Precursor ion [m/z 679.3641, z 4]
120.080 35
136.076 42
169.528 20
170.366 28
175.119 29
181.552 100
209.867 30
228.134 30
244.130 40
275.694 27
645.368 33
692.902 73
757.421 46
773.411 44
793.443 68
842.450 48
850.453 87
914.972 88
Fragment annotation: b(16)++ (914.972), y(14)++ (850.453), y(11)++ (692.902), y(12)++ (757.421), y(6) (773.411), Imm-F (120.080), y(5) (645.368), b(2) (228.134), y(1) (175.119)
Suggested sequence: LNLVEAFVEDAELRQTLQEDLLR
Match confidence: high
Monoisotopic mass: 2713.4287 Da
Precursor error: -0.5 ppm
Cleavages seen: 8 of 22
Protein's organism: Homo sapiens
Precursor neutral mass: 2713.427 Da

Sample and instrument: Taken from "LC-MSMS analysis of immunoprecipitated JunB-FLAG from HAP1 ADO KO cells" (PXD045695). The sample comes from Homo sapiens. Experimental condition: strain: HAP1; material: cells; genotype: ADO knockout, transfected with JUNB-FLAG plasmid; health: chronic myelogenous leukemia derived cell line; treatment: non-targeting control siRNA; dose: 25 nM siRNA; medium: IMDM; extract: JUNB-FLAG immunoprecipitation (Flag-Trap), Arg-C digest. Instrument: Orbitrap Eclipse; fragmentation: HCD.